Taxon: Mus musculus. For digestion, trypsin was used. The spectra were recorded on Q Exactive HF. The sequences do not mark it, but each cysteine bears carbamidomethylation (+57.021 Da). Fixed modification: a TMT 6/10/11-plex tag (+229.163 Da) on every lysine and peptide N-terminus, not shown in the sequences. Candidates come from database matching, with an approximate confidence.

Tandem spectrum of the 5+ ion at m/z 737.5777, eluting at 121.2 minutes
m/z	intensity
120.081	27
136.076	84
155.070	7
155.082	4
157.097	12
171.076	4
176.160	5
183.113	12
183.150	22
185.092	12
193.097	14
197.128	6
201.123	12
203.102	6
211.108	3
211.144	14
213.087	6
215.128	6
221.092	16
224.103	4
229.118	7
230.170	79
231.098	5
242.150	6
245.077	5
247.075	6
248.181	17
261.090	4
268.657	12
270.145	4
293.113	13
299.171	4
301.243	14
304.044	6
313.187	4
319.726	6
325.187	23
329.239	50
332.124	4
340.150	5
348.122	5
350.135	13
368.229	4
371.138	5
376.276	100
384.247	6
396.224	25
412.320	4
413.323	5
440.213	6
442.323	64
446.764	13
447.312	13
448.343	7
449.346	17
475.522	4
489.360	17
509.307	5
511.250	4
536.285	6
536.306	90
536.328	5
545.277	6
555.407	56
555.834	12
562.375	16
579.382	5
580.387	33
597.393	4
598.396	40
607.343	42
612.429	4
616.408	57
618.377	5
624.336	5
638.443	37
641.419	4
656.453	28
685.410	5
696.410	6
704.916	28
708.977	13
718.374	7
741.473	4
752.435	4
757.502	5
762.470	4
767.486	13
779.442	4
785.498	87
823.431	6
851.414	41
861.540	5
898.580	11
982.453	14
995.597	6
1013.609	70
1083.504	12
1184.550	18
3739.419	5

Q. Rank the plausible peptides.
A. VIITEIDPINALQAAMEGYEVTTMDEACK (prob. 0.99)

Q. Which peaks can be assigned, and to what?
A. imm Y (136.08); internal VT-H2O (183.11); internal PI-CO (183.15); internal DP-CO (185.09); internal GY-CO (193.10); internal VT (201.12); internal TT (203.10); internal PI (211.14); internal DP (213.09); internal GY (221.09); internal ID (229.12); tag ion (230.17); internal TE (231.10); internal LQ (242.15); internal DE (245.08); internal MD (247.08); internal ME (261.09); y2²⁺ (268.66); internal YE (293.11); internal INA (299.17); a1 (301.24); internal ALQ (313.19); internal PIN (325.19); b1 (329.24); internal EGY-H2O (332.12); internal TMD (348.12); internal EGY (350.14); y1 (376.28); internal PINA (396.22); internal DPIN (440.21); b2 (442.32); internal PINAL (509.31); y2 (536.31); b3 (555.41); y3 (607.34); b4-H2O (638.44); b4 (656.45); y4-H2O (718.37); a5 (757.50); b5-H2O (767.49); b5 (785.50); y5 (851.41); b6 (898.58); y6 (982.45); b7-H2O (995.60); b7 (1013.61); y7 (1083.50); y8 (1184.55)